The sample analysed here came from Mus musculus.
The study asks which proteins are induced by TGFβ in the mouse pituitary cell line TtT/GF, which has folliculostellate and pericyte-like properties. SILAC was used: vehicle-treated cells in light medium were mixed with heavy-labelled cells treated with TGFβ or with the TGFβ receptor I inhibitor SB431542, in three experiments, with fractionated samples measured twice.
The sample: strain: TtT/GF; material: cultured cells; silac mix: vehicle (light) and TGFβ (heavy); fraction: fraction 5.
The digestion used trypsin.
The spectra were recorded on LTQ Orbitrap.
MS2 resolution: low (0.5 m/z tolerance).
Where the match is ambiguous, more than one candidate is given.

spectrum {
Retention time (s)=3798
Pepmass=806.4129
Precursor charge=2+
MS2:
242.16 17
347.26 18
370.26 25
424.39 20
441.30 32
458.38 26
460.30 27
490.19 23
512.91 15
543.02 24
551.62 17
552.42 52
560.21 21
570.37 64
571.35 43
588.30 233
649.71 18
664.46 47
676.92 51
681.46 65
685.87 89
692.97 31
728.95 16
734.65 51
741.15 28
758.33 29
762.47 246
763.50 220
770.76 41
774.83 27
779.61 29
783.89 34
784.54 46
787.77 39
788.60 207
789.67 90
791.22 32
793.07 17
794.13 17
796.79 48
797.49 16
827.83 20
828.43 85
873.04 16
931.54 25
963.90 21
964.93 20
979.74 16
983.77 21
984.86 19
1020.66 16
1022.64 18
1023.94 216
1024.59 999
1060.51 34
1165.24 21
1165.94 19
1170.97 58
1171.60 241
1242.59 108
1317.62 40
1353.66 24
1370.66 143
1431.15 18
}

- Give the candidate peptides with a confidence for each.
  IQQAFPVFEGAEGGR(+6.02)
ID confidence: near certain, 99%
Runners-up: none

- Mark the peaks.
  {"552.42": "y6", "681.46": "y7", "828.43": "y8", "1024.59": "y10", "1171.60": "y11", "1242.59": "y12", "1370.66": "y13", "685.87": "y13++", "370.26": "b3", "441.30": "b4", "588.30": "b5", "784.54": "b7", "931.54": "b8", "1060.51": "b9", "1317.62": "b12", "664.46": "y7-NH3", "1353.66": "y13-NH3", "570.37": "b5-H2O", "560.21": "a5"}

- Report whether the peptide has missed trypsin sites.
  The peptide contains none.